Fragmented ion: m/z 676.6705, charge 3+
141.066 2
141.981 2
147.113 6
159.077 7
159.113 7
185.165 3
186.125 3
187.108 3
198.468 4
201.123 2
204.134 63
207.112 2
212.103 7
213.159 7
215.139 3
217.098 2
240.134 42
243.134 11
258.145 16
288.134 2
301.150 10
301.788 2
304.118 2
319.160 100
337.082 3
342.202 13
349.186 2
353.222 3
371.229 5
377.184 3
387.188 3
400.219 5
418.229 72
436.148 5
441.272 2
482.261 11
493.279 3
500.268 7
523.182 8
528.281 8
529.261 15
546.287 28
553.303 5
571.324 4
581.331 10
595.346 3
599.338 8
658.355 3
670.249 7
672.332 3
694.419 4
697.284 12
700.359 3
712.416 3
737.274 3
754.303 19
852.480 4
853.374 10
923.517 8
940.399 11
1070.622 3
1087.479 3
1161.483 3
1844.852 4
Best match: GTVLEVLGTAFSVGC[Trioxidation]QVDGK
Probability correct: 90%
Other contenders: -
Theoretical neutral mass: 2026.9881 Da
Precursor error: +0.8 ppm
Explained intensity: 87%
Bonds covered: 16 of 19
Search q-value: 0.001
Species: Sordaria macrospora
Precursor neutral mass: 2026.990 Da
Fragment assignments: y1 147.113 | y2 204.134 | y3 319.160 | y4 418.229 | y5 546.287 | y6 697.284 | y7 754.303 | y8 853.374 | y9 940.399 | y10 1087.479 | b2 159.077 | b3 258.145 | b4 371.229 | b5 500.268 | b6 599.338 | b7 712.416 | y2-H2O 186.125 | y2-NH3 187.108 | y3-H2O 301.150 | y4-H2O 400.219 | y5-H2O 528.281 | y5-NH3 529.261 | y7-NH3 737.274 | b2-H2O 141.066 | b3-H2O 240.134 | b4-H2O 353.222 | b5-H2O 482.261 | b6-H2O 581.331 | b7-H2O 694.419 | b9-H2O 852.480 | b10-H2O 923.517 | internal-VL-CO 185.165 | internal-TV 201.123 | internal-VL 213.159 | internal-LE-CO 215.139 | internal-LE 243.134 | internal-GC[Trioxidation]Q 337.082 | internal-VLE 342.202 | internal-GTAF 377.184 | internal-VGC[Trioxidation]Q 436.148 | internal-VLEV 441.272

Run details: Material from Sordaria macrospora was analysed. Recorded for this sample: strain: R19027 (wild type); genotype: wild type; genome: PRJNA391581; material: mycelium; time: 7 days; medium: BMM liquid medium; method: trypsin digestion, pH 8. Protease for the digest: trypsin.